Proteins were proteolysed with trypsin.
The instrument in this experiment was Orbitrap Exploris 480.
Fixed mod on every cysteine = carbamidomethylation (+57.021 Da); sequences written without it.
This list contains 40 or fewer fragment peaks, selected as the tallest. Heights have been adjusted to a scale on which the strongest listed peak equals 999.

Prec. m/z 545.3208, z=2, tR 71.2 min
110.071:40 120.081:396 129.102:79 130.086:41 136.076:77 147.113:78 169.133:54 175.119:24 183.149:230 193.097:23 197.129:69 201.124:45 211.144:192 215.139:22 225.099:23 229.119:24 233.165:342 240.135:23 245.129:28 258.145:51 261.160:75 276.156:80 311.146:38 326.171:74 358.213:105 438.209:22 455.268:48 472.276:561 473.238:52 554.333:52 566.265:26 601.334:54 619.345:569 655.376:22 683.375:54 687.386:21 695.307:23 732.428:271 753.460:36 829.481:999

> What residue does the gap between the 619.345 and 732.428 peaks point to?
A residue mass of 113.084, that of leucine or isoleucine (L/I), matches the observed gap of 113.083.

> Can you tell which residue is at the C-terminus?
K (lysine).

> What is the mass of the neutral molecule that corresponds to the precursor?
1088.627 Da; that is (m/z − 1.00728) times 2.

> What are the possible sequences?
LFPLFPVEK
ID confidence: 99%

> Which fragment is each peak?
147.113: y_1+, 276.156: y_2+, 472.276: y_4+, 619.345: y_5+, 732.428: y_6+, 829.481: y_7+, 261.160: b_2+, 358.213: b_3+, 129.102: y_1-H2O+, 130.086: y_1-NH3+, 258.145: y_2-H2O+, 601.334: y_5-H2O+, 233.165: a_2+, 169.133: int. PV-CO, 183.149: int. PL-CO, 197.129: int. PV, 201.124: int. VE-CO, 211.144: int. PL, 229.119: int. VE, 245.129: int. FP, 326.171: int. PVE, 455.268: int. PLFP, 473.238: int. FPVE, 554.333: int. PLFPV, 683.375: int. PLFPVE, 120.081: imm(F)